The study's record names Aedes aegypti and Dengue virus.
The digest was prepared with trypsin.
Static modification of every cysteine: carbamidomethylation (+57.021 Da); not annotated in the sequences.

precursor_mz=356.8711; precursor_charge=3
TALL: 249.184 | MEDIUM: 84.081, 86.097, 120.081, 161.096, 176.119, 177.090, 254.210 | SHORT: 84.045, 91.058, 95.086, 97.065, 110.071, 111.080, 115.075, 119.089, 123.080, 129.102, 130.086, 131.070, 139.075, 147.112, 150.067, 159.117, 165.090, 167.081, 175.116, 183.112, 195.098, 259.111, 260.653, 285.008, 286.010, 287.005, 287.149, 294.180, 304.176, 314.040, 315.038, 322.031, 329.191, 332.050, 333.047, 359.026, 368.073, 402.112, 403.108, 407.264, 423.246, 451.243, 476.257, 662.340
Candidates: {"FRFPNIFK": "very strong"}
Mods: none
Calculated mass: 1067.5916 Da
Error: -0.2 ppm
Matched intensity: 31%
Precursor neutral mass: 1067.591 Da
Identified fragments: 147.112 y1 +K, 294.180 y2 +F, 407.264 y3 +I, 304.176 b2 +FR, 451.243 b3 +F, 662.340 b5 +PN, 129.102 y1-H2O, 130.086 y1-NH3, 287.149 b2-NH3, 423.246 a3, 84.081 Imm-K-NH3, 86.097 Imm-L/I, 120.081 Imm-F